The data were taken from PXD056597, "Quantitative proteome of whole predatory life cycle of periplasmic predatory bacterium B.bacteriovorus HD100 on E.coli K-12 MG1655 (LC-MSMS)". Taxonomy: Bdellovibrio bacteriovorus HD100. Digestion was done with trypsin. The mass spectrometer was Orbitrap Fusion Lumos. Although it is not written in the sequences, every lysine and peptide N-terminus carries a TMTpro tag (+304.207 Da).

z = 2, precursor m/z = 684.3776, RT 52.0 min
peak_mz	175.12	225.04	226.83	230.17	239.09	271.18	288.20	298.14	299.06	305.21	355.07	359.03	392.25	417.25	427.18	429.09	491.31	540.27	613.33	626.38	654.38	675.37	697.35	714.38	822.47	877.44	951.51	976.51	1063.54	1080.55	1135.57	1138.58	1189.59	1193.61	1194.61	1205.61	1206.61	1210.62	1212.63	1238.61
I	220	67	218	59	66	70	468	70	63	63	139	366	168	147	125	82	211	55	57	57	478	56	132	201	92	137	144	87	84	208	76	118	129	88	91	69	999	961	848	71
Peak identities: 175.12 y1+ | 271.18 y2-NH3+ | 288.20 y2+ | 298.14 internal-PAE | 305.21 tag ion | 392.25 b1+ | 417.25 y3+ | 427.18 internal-PAEE | 491.31 b2+ | 540.27 internal-PAEEI | 626.38 a3+ | 654.38 b3+ | 675.37 precursor-H2O++ | 697.35 y6-NH3+ | 714.38 y6+ | 822.47 b5+ | 877.44 y7+ | 951.51 b6+ | 976.51 y8+ | 1080.55 b7+
Putative peptide: SVYPAEEIR
Probability: 0.99
Chemical formula: C55[13C]7H99N13[15N]2O19
Error: -0.8 ppm
Explained intensity: 41%
Bond coverage: 7 of 8
Protein match: Putative ribosomal protein N-acetyltransferase (Bd1164, Q6MNS3)
Residues: 3-11
Species: Bdellovibrio bacteriovorus
Precursor neutral mass: 1366.741 Da